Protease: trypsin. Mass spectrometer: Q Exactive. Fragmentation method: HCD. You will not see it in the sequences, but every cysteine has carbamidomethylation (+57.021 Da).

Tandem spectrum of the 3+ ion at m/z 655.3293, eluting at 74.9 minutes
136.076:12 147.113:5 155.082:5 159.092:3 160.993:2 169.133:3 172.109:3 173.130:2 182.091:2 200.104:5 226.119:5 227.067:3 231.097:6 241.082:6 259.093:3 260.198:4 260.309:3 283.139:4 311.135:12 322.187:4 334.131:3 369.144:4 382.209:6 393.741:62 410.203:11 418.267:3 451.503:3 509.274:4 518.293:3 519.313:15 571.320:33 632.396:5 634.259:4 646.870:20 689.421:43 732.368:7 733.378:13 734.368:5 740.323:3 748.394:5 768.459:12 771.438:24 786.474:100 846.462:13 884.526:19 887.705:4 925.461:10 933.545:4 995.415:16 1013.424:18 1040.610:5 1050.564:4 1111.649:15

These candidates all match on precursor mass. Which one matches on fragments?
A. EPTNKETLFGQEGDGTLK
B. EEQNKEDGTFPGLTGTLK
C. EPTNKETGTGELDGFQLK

B, namely EEQNKEDGTFPGLTGTLK. How many b and y ions does each candidate match? 3 for A, 10 for B and 2 for C.

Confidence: very strong, 99%
Peak assignments: y1 = 147.113, int(PG) = 155.082, a2 = 231.097, b2-H2O = 241.082, b2 = 259.093, y2 = 260.198, b3-H2O = 369.144, y8++ = 393.741, y4 = 418.267, y5 = 519.313, y6 = 632.396, y7 = 689.421, b6-H2O = 740.323, y8-H2O = 768.459, y8 = 786.474, y9 = 933.545, b9-H2O = 1013.424
Probably co-isolated: QAAGVISLPVGGNK (2+, m/z 655.88): b2 = 200.104, y6 = 571.320, y8 = 771.438, y9 = 884.526, y11 = 1040.610, y12 = 1111.649